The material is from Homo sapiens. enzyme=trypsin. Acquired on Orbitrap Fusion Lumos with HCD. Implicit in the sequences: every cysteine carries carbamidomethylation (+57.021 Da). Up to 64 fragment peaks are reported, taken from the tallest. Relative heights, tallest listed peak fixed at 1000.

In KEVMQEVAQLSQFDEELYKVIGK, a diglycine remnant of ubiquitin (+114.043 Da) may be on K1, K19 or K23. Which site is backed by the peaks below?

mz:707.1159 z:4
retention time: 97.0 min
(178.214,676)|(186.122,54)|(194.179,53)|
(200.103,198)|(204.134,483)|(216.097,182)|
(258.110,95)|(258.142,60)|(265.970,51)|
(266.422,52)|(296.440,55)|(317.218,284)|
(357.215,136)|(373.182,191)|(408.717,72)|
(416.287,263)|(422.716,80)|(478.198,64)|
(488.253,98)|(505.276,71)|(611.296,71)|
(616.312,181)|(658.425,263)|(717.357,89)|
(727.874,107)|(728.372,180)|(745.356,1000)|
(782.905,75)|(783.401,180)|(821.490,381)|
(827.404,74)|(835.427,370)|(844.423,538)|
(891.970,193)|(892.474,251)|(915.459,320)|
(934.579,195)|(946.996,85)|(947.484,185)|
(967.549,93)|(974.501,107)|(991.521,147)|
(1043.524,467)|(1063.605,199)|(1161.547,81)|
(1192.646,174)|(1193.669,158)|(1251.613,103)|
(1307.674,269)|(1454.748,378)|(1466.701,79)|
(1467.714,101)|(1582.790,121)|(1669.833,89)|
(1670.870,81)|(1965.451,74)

Looking at y2 at 204.134, y3 at 317.218 and y4 at 416.287, the match is with K19, not with K23. Placement on K19 fits b6 at 745.356, b7 at 844.423 and b9 at 1043.524; placement on K1 does not. K19 bears the modification, and the peptide is KEVMQEVAQLSQFDEELYK(gg)VIGK.

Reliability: very strong
Peaks accounted for: b6 = 745.356, b7 = 844.423, y2 = 204.134, b9 = 1043.524, y6 = 821.490, y11 = 1454.748, y13(2+) = 835.427, b8 = 915.459, y3 = 317.218, y10 = 1307.674, y4 = 416.287, y5 = 658.425, y14(2+) isotope = 892.474, y8 = 1063.605, int. AQ = 200.103, y7 = 934.579, y14(2+) = 891.970, b6(2+) = 373.182, y15-NH3(2+) = 947.484, int. SQ = 216.097, b5 = 616.312, y12-NH3(2+) = 783.401, y11(2+) isotope = 728.372, y9 = 1192.646, y16(2+) = 991.521, b3 = 357.215, y12 = 1582.790, y11(2+) = 727.874, b4 = 488.253, int. QE = 258.110, a6 = 717.357, y13 = 1669.833, y15-H2O(2+) = 946.996, b7(2+) = 422.716, y12-H2O(2+) = 782.905, b7-NH3 = 827.404, int. YK(gg)V = 505.276, b2 = 258.142, y2-H2O = 186.122